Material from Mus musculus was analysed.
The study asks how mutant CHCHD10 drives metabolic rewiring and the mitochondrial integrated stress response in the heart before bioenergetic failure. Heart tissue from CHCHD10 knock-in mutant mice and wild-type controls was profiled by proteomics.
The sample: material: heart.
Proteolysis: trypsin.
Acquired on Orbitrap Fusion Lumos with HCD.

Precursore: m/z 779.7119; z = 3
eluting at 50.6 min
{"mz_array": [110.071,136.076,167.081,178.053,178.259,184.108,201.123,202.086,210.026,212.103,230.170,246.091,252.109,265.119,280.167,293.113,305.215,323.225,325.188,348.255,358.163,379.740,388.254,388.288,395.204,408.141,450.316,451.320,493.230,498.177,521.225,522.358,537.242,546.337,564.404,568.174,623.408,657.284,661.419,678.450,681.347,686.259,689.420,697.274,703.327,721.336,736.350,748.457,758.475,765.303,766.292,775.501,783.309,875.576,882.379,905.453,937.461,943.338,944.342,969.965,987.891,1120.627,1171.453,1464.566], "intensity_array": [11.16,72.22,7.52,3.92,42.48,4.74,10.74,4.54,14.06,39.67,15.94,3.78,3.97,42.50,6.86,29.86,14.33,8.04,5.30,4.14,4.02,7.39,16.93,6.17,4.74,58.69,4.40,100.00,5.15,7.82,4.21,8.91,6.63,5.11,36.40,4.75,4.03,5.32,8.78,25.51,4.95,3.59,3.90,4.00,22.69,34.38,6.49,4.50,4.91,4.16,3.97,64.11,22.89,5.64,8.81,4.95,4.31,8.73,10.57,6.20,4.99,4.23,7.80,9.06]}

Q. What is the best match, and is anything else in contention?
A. YEDIC(+57.02)PSTHNMDVPNIK(+304.21) (99%)

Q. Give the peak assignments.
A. 451.320 [y_1], 564.404 [y_2], 678.450 [y_3], 775.501 [y_4], 388.254 [y_4^2], 1120.627 [y_7], 293.113 [b_2], 408.141 [b_3], 521.225 [b_4], 661.419 [y_3-NH3], 758.475 [y_4-NH3], 379.740 [y_4-NH3^2], 265.119 [a_2], 493.230 [a_4], 184.108 [internal-PN-CO], 212.103 [internal-PN], 246.091 [internal-NM], 252.109 [internal-HN], 325.188 [internal-PNI], 358.163 [internal-EDI], 498.177 [internal-HNMD], 537.242 [internal-PSTHN], 110.071 [imm(H)], 136.076 [imm(Y)], 305.215 [whole tag]

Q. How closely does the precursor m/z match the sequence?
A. The error is +1.6 ppm, given a calculated m/z of 779.7107.

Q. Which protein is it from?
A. Eukaryotic translation initiation factor 5A-1 (Eif5a, P63242), residues 69 to 85 (not unique: other genes encoding it, 1).

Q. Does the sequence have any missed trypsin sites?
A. Zero.

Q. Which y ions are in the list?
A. y1, y2, y3, y4 and y7.